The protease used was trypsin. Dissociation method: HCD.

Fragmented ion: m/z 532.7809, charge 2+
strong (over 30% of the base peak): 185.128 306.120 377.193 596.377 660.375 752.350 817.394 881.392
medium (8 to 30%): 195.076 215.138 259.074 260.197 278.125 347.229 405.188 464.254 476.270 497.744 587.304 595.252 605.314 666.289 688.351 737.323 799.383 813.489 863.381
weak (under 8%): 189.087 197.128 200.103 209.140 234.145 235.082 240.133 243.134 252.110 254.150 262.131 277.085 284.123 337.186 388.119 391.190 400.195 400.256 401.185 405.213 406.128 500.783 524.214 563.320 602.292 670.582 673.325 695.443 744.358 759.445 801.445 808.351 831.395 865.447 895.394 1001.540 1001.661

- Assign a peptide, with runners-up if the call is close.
  [-17.0265]-QGHVPVGM[+15.9949]LK - 99%

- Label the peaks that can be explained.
  int. PVG = 254.150; y2 = 260.197; a3 = 278.125; b3 = 306.120; a4 = 377.193; y4-64 = 400.256; int. PVGM[+15.9949] = 401.185; b4 = 405.188; y4 = 464.254; precursor-64^2+ = 500.783; y5 = 563.320; y6-64 = 596.377; y6 = 660.375; y7-64 = 695.443; y7 = 759.445
Another precursor seems to contribute: ALEM[+15.9949]EESLK (2+, m/z 533.26): b2 = 185.128; y3 = 347.229; y4 = 476.270; y5 = 605.314; y6 = 752.350; y7 = 881.392